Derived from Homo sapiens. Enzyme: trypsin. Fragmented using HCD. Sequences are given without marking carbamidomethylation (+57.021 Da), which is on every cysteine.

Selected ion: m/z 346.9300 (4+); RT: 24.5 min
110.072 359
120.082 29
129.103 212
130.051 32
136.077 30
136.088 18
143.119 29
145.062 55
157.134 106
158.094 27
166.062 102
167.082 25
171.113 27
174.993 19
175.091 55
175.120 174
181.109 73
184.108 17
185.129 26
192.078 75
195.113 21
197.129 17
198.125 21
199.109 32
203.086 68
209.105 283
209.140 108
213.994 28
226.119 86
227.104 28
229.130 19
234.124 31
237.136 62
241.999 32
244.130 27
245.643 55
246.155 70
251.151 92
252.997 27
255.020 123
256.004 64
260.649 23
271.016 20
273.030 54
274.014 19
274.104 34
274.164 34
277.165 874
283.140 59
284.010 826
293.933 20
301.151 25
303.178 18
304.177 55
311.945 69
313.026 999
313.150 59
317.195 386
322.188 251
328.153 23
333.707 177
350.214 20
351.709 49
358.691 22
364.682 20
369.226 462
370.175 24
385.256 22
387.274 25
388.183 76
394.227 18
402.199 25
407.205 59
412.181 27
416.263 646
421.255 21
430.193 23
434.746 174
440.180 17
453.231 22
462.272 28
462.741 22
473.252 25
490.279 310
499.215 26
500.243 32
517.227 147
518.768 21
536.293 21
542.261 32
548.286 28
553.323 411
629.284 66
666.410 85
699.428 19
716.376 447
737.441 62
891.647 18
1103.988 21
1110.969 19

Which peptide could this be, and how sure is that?
DKSGEMALHVAAR
Match confidence: 99%

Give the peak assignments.
175.12: y1
246.16: y2
317.20: y3
416.26: y4
553.32: y5
277.17: y5 2+
666.41: y6
333.71: y6 2+
737.44: y7
369.23: y7 2+
434.75: y8 2+
244.13: b2
388.18: b4
517.23: b5
158.09: y1-NH3
229.13: y2-NH3
536.29: y5-NH3
518.77: y10-H2O 2+
226.12: b2-H2O
227.10: b2-NH3
313.15: b3-H2O
370.18: b4-H2O
499.22: b5-H2O
143.12: internal-VA-CO
145.06: internal-SG
157.13: internal-AL-CO
171.11: internal-VA
175.09: internal-MA-CO
185.13: internal-AL
203.09: internal-MA
209.14: internal-HV-CO
237.14: internal-HV
251.15: internal-LH
274.10: internal-SGE
322.19: internal-ALH
402.20: internal-KSGE
421.26: internal-ALHV
453.23: internal-MALH
110.07: H immonium

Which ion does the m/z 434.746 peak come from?
The peak at m/z 434.746 is y8 2+: the last 8 residues (MALHVAAR), charge 2+.

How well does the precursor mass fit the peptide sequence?
Theoretical m/z 346.9305; mass error -1.4 ppm.

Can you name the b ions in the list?
b2, b4 and b5.